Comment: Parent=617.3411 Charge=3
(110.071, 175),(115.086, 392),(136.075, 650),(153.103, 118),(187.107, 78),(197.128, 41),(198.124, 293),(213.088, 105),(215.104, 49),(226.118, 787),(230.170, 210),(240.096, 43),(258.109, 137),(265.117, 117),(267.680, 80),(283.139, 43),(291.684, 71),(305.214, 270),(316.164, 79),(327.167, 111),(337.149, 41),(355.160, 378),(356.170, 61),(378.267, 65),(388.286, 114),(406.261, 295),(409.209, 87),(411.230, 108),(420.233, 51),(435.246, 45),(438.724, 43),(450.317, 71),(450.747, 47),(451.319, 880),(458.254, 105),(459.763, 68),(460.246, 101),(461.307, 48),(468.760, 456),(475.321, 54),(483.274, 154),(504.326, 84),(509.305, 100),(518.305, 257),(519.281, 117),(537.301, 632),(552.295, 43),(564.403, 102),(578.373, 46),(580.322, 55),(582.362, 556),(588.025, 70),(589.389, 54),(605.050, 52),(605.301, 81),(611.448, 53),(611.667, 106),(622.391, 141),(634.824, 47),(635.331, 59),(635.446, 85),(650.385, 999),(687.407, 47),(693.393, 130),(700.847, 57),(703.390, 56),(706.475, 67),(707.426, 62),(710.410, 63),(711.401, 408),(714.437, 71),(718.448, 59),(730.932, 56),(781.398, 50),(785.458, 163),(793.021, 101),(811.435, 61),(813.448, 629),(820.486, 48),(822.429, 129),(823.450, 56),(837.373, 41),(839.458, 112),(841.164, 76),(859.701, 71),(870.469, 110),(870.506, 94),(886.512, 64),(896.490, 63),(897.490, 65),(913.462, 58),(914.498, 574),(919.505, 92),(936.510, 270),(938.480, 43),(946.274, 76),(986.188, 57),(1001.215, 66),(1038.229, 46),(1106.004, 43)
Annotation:
b3 650.385
y1 451.319
int PQ 226.118
immonium Y 136.075
b2 537.301
b4 813.448
b5 914.498
y2 582.362
y5^2+ 468.760
y3 711.401
int PQE 355.160
b1 406.261
int PQ-CO 198.124
tag ion 305.214
y5 936.510
a4 785.458
a3 622.391
int QE 258.109
y3-H2O 693.393
y4-NH3 822.429
int YT 265.117
y6^2+ 519.281
y4 839.458
int TPQ 327.167
y4-H2O^2+ 411.230
p-NH3^3+ 611.667
y5-NH3^2+ 460.246
a2 509.305
y2^2+ 291.684
a1 378.267
b5-H2O isotope 897.490
b5-H2O 896.490
y4^2+ 420.233
int QE-H2O 240.096
int PQE-H2O 337.149
Proposed peptide: [TMTpro]-TMLYTPQEMK[TMTpro] 99%
Mods: a TMTpro tag on the N-terminus and a TMTpro tag on K10
Monoisotopic mass: 1848.9975 Da
Explained intensity: 66%
Organism: Homo sapiens
Order not fixed by the main ion series: none

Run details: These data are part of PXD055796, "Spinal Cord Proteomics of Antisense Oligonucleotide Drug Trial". The sample was prepared from Homo sapiens. Experimental condition: run type: fraction series; material: spinal cord tissue; extract: high-pH reversed-phase peptide fraction; fraction: 06. Proteins were proteolysed with trypsin. Which instrument and fragmentation? Orbitrap Astral and HCD.